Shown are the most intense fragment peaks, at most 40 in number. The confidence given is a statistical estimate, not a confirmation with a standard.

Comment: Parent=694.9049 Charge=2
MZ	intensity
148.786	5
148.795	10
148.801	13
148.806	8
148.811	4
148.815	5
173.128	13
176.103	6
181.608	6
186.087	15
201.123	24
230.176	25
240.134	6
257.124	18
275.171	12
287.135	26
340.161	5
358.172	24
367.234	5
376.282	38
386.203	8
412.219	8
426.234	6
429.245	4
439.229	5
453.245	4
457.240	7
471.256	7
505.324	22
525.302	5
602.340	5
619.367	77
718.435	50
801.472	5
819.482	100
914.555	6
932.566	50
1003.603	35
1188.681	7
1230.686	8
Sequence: VTGQALTVNEK[+229.1629] (near certain, 99%)
Cleavages seen: 8 of 10
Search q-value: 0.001
From protein: Succinate dehydrogenase flavoprotein subunit (sdhA, P0AC43)
Protein's organism: Escherichia coli
Measured neutral mass: 1387.795 Da
Peak identities: 173.128: a2; 186.087: GQ internal; 201.123: b2; 240.134: b3-H2O; 257.124: GQA internal; 287.135: TGQ internal; 358.172: TGQA internal; 376.282: y1; 386.203: b4; 429.245: a5; 439.229: b5-H2O; 457.240: b5; 505.324: y2; 602.340: y3-NH3; 619.367: y3; 718.435: y4; 801.472: y5-H2O; 819.482: y5; 914.555: y6-H2O; 932.566: y6; 1003.603: y7; 1188.681: y9

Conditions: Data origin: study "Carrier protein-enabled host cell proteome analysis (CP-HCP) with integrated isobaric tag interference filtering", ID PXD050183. Derived from Escherichia coli. Experimental condition: strain: DH5-alpha; material: cell lysate digest; medium: LB broth. The sample was digested using trypsin. The spectra come from Orbitrap Fusion, and fragmentation was by HCD.